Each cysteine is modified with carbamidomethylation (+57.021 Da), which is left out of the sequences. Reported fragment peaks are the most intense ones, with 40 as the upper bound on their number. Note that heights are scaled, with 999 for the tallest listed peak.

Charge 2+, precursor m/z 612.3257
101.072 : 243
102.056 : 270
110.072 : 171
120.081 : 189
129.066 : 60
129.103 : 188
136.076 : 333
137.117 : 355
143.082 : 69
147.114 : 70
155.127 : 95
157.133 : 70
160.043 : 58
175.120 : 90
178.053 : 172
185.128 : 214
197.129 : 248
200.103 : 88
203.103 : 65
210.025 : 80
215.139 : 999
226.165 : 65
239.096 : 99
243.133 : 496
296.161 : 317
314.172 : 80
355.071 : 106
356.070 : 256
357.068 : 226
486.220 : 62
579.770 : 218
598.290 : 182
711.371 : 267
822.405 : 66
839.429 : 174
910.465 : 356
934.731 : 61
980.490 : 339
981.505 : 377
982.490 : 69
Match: ELAAQLNEEAK(+8.01)
Conf.: almost certain, 99%
Also possible: n/a
Calculated mass: 1222.6285 Da
Error: +6.8 ppm
Explained intensity: 61%
Backbone bonds with an ion: 7 of 10
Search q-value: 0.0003
Protein match: FACT complex subunit SPT16 (SUPT16H, Q9Y5B9)
Position in protein: 480-490
Precursor neutral mass: 1222.637 Da
Residues whose order the peaks leave open: E1-L2, N7-E9
Peak annotations:
y1 155.127
y2 226.165
y5 598.290
y6 711.371
y7 839.429
y8 910.465
y9 981.505
b2 243.133
b3 314.172
y1-H2O 137.117
y7-NH3 822.405
b3-H2O 296.161
a1 102.056
a2 215.139
internal-AA 143.082
internal-LA-CO 157.133
internal-LA 185.128
internal-AQ 200.103
internal-LNEE 486.220
immonium Q 101.072

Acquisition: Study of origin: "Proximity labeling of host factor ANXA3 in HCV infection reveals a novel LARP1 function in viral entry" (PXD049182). Sample conditions: organism: Homo sapiens; hepatitis C virus; strain: Huh7.5; material: cell lysate streptavidin pull-down; extract: biotinylated proteins, streptavidin enrichment, in-gel trypsin digest. enzyme=trypsin. Instrument: Q Exactive (fragmentation by HCD).